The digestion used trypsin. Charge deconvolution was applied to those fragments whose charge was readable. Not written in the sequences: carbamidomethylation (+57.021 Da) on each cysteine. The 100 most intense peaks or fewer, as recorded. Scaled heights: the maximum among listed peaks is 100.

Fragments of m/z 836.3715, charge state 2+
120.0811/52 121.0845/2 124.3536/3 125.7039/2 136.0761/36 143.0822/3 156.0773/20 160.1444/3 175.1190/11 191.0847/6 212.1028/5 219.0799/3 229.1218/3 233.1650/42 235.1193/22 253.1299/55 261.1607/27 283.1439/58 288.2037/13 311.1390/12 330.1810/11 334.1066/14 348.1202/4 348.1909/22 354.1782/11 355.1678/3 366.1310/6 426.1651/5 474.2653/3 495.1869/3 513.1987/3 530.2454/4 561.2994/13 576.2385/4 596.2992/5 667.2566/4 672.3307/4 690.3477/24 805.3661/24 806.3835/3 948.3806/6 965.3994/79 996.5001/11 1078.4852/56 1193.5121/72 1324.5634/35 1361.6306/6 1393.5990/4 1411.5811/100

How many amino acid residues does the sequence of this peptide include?
Residues: 14.

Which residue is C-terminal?
Arginine, written R.

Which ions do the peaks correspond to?
- y1 +R, 175.1190
- y2 +I, 288.2037
- y4 +GE, 474.2653
- y5 +S, 561.2994
- y6 +E, 690.3477
- y7 +D, 805.3661
- y8 +C, 965.3994
- y9 +L, 1078.4852
- y10 +D, 1193.5121
- y11 +M, 1324.5634
- y12 +S, 1411.5811
- b2 +LF, 261.1607
- b3 +S, 348.1909
- y6-H2O, 672.3307
- y8-NH3, 948.3806
- b3-H2O, 330.1810
- a2, 233.1650
- int(SM-CO), 191.0847
- int(SM), 219.0799
- int(SMD), 334.1066
- imm F, 120.0811
- imm F isotope, 121.0845

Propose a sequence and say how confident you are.
LFSMDLCDESGEIR (confidence 0.99)

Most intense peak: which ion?
The identity of the m/z 1411.5811 peak is y12: the last 12 residues (SMDLCDESGEIR), charge 1+.